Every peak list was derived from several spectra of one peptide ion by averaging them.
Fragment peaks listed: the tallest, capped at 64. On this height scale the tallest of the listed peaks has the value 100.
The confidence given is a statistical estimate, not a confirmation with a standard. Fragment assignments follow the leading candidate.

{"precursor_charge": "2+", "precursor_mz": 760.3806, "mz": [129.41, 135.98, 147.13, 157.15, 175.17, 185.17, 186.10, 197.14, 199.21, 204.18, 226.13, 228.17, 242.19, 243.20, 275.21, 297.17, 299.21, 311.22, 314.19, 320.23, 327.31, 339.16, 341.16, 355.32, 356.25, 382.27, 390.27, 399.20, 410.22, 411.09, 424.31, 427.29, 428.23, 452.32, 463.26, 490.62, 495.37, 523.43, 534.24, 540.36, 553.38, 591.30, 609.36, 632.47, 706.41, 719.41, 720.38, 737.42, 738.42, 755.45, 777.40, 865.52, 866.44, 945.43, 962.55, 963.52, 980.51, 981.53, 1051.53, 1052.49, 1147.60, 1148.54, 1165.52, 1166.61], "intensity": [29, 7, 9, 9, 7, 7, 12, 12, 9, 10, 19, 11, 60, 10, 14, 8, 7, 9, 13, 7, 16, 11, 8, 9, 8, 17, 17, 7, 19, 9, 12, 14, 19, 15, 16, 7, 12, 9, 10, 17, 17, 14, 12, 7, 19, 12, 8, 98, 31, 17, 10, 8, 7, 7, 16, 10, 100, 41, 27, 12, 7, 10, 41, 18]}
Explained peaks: 147.13 [y1 +K], 204.18 [y2 +G], 275.21 [y3 +A], 390.27 [y4 +D], 553.38 [y5 +Y], 755.45 [y6 +W[+15.9949]], 980.51 [y8 +PQ], 1051.53 [y9 +A], 1165.52 [y10 +N], 242.19 [b3 +AGL], 355.32 [b4 +I], 540.36 [b6 +NA], 186.10 [y2-H2O], 737.42 [y6-H2O], 1147.60 [y10-H2O], 1148.54 [y10-NH3], 452.32 [b5-NH3], 523.43 [b6-NH3], 327.31 [a4], 135.98 [Imm-Y], 738.42 [y6-H2O 13C], 981.53 [y8 13C], 1052.49 [y9 13C], 1166.61 [y10 13C]
Rank 1: AGLINAPQW[+15.9949]YDAGK
How sure: 99%
Chemical formula: C69H102N18O21; Theoretical neutral mass: 1518.7467 Da; Intensity explained: 58%; Bond coverage: 10 of 13; Stretches of unproven order: A1-L3, P7-Q8

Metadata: Taxonomy: Zea mays. Precursor fragmentation: HCD. Expect fragment mass errors of up to 0.5 m/z.